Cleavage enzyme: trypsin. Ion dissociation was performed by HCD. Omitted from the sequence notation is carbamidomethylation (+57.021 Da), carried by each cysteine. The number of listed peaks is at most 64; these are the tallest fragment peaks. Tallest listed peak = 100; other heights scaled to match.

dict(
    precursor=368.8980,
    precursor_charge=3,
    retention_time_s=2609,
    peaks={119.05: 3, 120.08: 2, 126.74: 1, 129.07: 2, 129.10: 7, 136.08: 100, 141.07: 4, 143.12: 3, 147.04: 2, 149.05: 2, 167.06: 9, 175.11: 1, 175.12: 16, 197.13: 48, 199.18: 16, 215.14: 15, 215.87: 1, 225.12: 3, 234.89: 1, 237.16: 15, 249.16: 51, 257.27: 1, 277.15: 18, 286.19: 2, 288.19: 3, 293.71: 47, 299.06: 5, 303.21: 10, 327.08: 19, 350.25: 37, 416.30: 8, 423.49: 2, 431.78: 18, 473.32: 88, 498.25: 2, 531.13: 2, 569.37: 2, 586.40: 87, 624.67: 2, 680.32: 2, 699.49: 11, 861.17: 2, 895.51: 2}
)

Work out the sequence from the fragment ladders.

For precursor m/z 368.8980 and charge 3+: neutral mass 1103.672 Da.

The y series is read from the C-terminus and starts from water plus a proton (19.018):
y1 175.12: +156.10 = R
y2 303.21: +128.09 = K
y3 416.30: +113.09 = L/I
y4 473.32: +57.02 = G
y5 586.40: +113.08 = L/I
y6 699.49: +113.09 = L/I
Step from the final y ion to the whole peptide (MH+): 405.19 = a gap of unknown composition

So far the sequence reads <405.19>LLGLKR, with masses in place of the unread parts. Mass does not tell L from I, so L stands for either.

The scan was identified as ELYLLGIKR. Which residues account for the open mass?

ELY weighs 405.190, for the gap of 405.19.
The peptide's calculated mass is 1103.670 Da.

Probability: 99%
What each peak is: 136.08 -> immonium Y, 175.12 -> y1, 215.14 -> a2, 225.12 -> b2-H2O, 237.16 -> y4^2, 249.16 -> internal-LY-CO, 277.15 -> internal-LY, 286.19 -> y2-NH3, 288.19 -> y7^3, 293.71 -> y5^2, 303.21 -> y2, 350.25 -> y6^2, 416.30 -> y3, 431.78 -> y7^2, 473.32 -> y4, 569.37 -> y5-NH3, 586.40 -> y5, 699.49 -> y6